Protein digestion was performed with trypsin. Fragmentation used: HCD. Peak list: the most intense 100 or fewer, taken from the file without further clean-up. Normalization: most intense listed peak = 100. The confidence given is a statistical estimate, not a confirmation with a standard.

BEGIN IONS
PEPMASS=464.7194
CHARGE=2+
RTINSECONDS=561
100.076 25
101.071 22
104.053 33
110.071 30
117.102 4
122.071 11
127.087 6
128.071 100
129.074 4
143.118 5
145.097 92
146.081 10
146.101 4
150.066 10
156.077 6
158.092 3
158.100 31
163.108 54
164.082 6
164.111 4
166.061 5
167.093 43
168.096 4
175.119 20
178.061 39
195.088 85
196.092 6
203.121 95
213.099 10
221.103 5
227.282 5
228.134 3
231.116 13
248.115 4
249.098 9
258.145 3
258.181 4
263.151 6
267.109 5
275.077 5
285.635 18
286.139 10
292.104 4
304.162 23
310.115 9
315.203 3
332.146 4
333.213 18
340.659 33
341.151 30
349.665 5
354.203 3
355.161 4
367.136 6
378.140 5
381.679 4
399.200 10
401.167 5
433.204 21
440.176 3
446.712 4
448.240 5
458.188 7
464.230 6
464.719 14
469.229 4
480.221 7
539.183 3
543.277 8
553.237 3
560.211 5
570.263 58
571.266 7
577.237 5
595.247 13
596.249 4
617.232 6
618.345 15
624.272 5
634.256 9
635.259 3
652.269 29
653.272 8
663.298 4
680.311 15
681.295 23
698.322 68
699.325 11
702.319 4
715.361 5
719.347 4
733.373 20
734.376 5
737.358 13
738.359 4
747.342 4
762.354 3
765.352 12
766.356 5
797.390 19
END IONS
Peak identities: 175.119: y1+ +R; 304.162: y2+ +E; 433.204: y3+ +E; 570.263: y4+ +H; 285.635: y4++; 698.322: y5+ +Q; 349.665: y5++; 797.390: y6+ +V; 399.200: y6++; 231.116: b2+ +MV; 158.092: y1-NH3+; 553.237: y4-NH3+; 680.311: y5-H2O+; 681.295: y5-NH3+; 340.659: y5-H2O++; 341.151: y5-NH3++; 203.121: a2+; 464.719: precursor++; 101.071: imm(Q); 104.053: imm(M); 110.071: imm(H); 286.139: y4++ iso1; 571.266: y4+ iso1; 699.325: y5+ iso1
First choice: MVQHEER
Confidence in the match: almost certain
Mods: none; Matched intensity: 39%; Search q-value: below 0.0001; Precursor neutral mass: 927.424 Da